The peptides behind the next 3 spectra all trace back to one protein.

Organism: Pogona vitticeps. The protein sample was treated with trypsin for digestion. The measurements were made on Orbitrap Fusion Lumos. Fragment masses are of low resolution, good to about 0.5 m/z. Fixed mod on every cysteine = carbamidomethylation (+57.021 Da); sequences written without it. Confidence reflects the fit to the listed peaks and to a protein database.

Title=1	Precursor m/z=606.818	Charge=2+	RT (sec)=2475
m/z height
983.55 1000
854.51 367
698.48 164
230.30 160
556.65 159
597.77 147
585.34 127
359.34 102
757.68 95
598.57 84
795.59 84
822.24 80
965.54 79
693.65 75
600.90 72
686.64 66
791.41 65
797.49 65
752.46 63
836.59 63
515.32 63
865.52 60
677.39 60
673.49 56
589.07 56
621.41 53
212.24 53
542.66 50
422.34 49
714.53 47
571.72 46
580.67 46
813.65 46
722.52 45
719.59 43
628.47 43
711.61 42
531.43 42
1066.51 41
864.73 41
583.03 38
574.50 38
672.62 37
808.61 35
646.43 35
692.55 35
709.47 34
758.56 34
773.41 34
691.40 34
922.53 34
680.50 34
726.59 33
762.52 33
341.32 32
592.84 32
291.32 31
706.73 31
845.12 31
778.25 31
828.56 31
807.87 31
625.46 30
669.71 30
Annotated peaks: y3 (291.32), y4 (422.34), y5 (585.34), y6 (698.48), y7 (797.49), y8 (854.51), y9 (983.55), y10 2+ (556.65), b2 (230.30), b3 (359.34), b5 (515.32), b6 (628.47), b7 (791.41), b8 (922.53), b10 (1066.51), y9-H2O (965.54), b2-H2O (212.24), b3-H2O (341.32), b7-H2O (773.41), parent-H2O 2+ (597.77)
Matches:
  TKEGVLYMGSK 0.99

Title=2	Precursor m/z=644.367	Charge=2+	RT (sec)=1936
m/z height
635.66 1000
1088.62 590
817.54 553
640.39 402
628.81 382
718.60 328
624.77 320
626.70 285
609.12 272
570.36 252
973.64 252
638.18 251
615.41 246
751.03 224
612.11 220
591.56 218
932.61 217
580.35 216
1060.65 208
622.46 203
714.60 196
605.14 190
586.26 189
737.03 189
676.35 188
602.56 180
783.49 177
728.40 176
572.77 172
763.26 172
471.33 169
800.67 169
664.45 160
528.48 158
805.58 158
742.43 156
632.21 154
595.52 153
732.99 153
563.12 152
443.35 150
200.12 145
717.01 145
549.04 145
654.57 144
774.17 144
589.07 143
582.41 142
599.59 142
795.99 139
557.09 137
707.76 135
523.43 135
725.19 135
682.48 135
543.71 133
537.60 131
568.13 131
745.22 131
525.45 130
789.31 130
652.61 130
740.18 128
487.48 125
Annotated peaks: y7 (718.60), y8 (817.54), y10 (973.64), y11 (1088.62), y12 2+ (609.12), b2 (200.12), b5 (471.33), b6 (570.36), b9 (783.49), a5 (443.35), parent-H2O 2+ (635.66)
Matches:
  AKDGVVAAAEKTK 0.99

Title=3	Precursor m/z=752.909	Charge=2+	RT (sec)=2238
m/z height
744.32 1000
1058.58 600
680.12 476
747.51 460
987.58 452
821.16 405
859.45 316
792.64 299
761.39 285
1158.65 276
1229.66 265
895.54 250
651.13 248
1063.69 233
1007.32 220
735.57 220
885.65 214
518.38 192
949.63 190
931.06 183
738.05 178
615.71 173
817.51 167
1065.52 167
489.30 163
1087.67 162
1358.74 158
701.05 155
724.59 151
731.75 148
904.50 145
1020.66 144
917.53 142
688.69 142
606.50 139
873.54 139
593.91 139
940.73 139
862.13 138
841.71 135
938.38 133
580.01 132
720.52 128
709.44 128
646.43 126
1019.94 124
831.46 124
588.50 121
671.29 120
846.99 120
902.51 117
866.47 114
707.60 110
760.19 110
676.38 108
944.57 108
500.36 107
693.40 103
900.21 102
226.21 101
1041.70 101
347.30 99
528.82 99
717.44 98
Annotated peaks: y3 (347.30), y5 (489.30), y9 (859.45), y10 (987.58), y11 (1058.58), y12 2+ (593.91), y13 2+ (651.13), y14 2+ (724.59), b5 (518.38), b6 (646.43), b7 (761.39), b9 (917.53), b11 (1087.67), b12 (1158.65), b12 2+ (580.01), b13 (1229.66), b14 (1358.74), b14 2+ (680.12)
Matches:
  GFNKAKDGVVAAAEK 0.99

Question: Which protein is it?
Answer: Alpha-synuclein (SNCA, A0A6J0U1H5).

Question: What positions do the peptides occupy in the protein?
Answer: GFNKAKDGVVAAAEK (7-21), AKDGVVAAAEKTK (11-23), TKEGVLYMGSK (33-43).

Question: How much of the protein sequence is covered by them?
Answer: Coverage by residue: 28 of 140 (20%).